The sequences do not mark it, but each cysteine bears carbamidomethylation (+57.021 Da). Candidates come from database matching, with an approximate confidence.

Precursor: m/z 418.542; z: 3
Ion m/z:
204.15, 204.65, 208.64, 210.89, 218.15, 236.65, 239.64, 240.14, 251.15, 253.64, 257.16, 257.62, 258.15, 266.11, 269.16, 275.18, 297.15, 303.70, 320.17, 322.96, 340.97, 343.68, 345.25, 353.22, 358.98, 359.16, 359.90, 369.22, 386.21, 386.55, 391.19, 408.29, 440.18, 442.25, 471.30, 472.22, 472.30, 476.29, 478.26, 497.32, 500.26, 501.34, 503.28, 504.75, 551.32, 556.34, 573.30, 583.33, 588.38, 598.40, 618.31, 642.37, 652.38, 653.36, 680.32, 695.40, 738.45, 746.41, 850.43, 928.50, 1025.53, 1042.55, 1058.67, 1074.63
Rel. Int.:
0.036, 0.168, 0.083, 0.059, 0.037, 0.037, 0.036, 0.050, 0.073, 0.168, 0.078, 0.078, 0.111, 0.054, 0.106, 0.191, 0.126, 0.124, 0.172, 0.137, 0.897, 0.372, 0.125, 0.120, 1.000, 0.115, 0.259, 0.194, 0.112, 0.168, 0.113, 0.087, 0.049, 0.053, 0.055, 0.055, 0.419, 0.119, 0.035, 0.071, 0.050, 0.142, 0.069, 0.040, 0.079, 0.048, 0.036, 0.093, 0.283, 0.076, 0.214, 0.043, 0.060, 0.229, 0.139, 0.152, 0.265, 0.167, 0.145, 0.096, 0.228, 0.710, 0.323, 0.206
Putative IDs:
1) LNS(ph)IKDVEQK, 99%
Modifications: phosphorylation on S3; Formula: C50H89N14O21P; Monoisotopic mass: 1252.6064 Da; Backbone bonds with an ion: 4 of 9; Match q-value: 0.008; Protein: ATP-binding cassette sub-family E member 1 (ABCE1, P61221); Protein positions: 580-589; Species: Homo sapiens
Fragment assignments: [(275.18, "y2"), (503.28, "y4"), (618.31, "y5"), (746.41, "y6"), (257.16, "y2-H2O"), (258.15, "y2-NH3"), (386.21, "y3-H2O"), (928.50, "y8-H3PO4"), (1042.55, "y9-H3PO4"), (297.15, "b3-H3PO4"), (653.36, "b6-H3PO4")]

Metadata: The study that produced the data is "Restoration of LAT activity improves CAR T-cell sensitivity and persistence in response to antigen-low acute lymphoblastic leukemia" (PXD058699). The biological material was derived from Homo sapiens. For digestion, trypsin was used. The measurements were made on Q Exactive HF-X. Peaks come from MaxQuant's processed lists, in which most multiply charged fragments are given as 1+.